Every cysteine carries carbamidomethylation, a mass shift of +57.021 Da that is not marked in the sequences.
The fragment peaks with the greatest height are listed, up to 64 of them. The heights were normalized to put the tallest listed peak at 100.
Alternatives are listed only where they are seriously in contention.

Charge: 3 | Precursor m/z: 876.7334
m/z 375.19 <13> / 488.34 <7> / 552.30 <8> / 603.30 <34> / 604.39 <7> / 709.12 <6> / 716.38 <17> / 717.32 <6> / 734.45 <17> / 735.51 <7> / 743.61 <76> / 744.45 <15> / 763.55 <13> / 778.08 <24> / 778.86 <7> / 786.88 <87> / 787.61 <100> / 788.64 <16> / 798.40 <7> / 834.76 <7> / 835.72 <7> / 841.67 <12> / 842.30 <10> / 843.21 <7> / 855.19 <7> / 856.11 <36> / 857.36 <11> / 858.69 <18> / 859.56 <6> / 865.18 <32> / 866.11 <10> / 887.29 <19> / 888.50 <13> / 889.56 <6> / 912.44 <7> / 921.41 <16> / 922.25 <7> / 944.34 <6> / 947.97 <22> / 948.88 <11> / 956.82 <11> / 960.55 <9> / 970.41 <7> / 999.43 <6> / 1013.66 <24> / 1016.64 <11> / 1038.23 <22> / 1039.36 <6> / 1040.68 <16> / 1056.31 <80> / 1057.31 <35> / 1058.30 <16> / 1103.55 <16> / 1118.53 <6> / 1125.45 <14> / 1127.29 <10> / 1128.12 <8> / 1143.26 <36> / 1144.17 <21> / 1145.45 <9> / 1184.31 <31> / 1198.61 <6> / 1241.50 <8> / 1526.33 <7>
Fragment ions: 786.88 = y15^2; 1056.31 = b9; 743.61 = y14^2; 856.11 = b7; 1143.26 = b10; 1057.31 = b9 M+1; 603.30 = y5; 1184.31 = b22^2; 778.08 = y15-H2O^2; 1013.66 = b19^2; 947.97 = b18-H2O^2; 1144.17 = b10 M+1; 887.29 = y17^2; 734.45 = y14-H2O^2; 716.38 = y6; 1040.68 = y19^2; 921.41 = b17^2; 1103.55 = y10; 1125.45 = b10-H2O; 888.50 = y8; 375.19 = y3; 763.55 = b14^2; 956.82 = b18^2; 1016.64 = y9; 1127.29 = b21^2; 960.55 = y18^2; 1241.50 = b23^2; 552.30 = y10^2; 488.34 = y4; 604.39 = y5 M+1; 912.44 = b17-H2O^2; 717.32 = y6 M+1; 999.43 = y9-NH3; 709.12 = b6; 1118.53 = b21-H2O^2; 1198.61 = y11-H2O; 889.56 = y8 M+1
Best hit: DSGCECFSLSPDGLSQTALDILDK 99%
Mods: only the fixed ones; Calculated monoisotopic mass: 2627.1731 Da; Share of listed intensity explained: 67%; Cleavages seen: 15 of 23; Observed mass: 2627.178 Da

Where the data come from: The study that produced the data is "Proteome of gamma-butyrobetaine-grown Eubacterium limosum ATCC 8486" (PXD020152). The origin of the sample is Eubacterium limosum. Cells lysed (RIPA, urea/thiourea), TCA precipitated, reduced, alkylated, trypsin digested; online 2D LC (high-pH C18 in 8 fractions, then low-pH C18) on Orbitrap Fusion, data-dependent MS/MS. The sample: strain: ATCC 8486; genome: CP019962.1; material: cells; treatment: gamma-butyrobetaine as growth substrate; dose: 50 mM; medium: defined anaerobic low salt medium. Protease: trypsin. Source instrument: Orbitrap Fusion. Fragments were measured at unit resolution, so match them within 0.5 m/z.